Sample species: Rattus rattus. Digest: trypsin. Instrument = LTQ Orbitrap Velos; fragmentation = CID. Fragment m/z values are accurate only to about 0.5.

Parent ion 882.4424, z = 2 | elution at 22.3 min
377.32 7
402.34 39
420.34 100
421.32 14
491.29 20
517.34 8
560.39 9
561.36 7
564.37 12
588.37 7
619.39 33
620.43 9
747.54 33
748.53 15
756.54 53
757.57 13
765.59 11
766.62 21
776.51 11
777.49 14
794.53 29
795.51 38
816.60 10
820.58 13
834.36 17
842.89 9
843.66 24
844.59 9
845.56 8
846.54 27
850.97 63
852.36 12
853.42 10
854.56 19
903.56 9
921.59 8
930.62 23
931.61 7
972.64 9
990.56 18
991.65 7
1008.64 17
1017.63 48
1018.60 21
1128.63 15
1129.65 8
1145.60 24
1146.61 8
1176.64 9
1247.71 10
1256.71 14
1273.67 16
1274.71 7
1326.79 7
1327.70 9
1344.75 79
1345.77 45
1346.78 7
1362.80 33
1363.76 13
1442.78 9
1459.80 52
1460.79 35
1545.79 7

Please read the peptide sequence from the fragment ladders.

Precursor m/z 882.4424 at 2+ works out to 1762.870 Da neutral mass.

Stepping through the y ions from the C-terminus, beginning from water plus a proton (19.018):
y(n) 402.34: +383.32 = an open gap
y(n) 517.34: +115.00 = D
y(n) 588.37: +71.03 = A
y(n) 756.54: +168.17 = a gap that fits A + P (order open)
y(n) 843.66: +87.12 = S
y(n) 930.62: +86.96 = S
y(n) 1017.63: +87.01 = S
y(n) 1145.60: +127.97 = Q
y(n) 1273.67: +128.07 = Q
y(n) 1344.75: +71.08 = A
Subtract the last y ion from the whole peptide (MH+): 419.13 = D with the terminal +304.21

b ladder (N-terminus first), start = proton (1.007):
b1 420.34: +419.33 = D with the terminal +304.21
b2 491.29: +70.95 = A
b3 619.39: +128.10 = Q
b4 747.54: +128.15 = Q
b6 921.59: +174.05 = a mass that would fit S + S
b7 1008.64: +87.05 = S
b9 1176.64: +168.00 = a gap that fits A + P (order open)
b10 1247.71: +71.07 = A
b11 1362.80: +115.09 = D
The last b ion falls 383.07 short of MH+ minus water, which corresponds to an open gap

These steps get as far as [iTRAQ8plex]-DAQQSSS(168.00 Da)AD(383.32 Da), leaving the gaps open.

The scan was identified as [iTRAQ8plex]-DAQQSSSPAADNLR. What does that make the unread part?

PA weighs 168.090, for the gap of 168.00.
NLR weighs 383.228, for the gap of 383.32.
The whole peptide comes to 1762.875 Da, against 1762.870 measured.

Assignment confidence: 99%
Ions assigned: y3 402.34; b1 420.34; b1 isotope 421.32; b2 491.29; y4 517.34; y5 588.37; b3 619.39; b3 isotope 620.43; b4 747.54; b4 isotope 748.53; y7 756.54; y7 isotope 757.57; b5-H2O 816.60; y8 843.66; y8 isotope 844.59; b6-H2O 903.56; b6 921.59; y9 930.62; y9 isotope 931.61; b7-H2O 990.56; b7 1008.64; y10 1017.63; y10 isotope 1018.60; y11-NH3 1128.63; y11-NH3 isotope 1129.65; y11 1145.60; y11 isotope 1146.61; b9 1176.64; b10 1247.71; y12-NH3 1256.71; y12 1273.67; y12 isotope 1274.71; y13-H2O 1326.79; y13-NH3 1327.70; y13 1344.75; y13 isotope 1345.77; b11 1362.80; b11 isotope 1363.76; b12-NH3 1459.80; b12-NH3 isotope 1460.79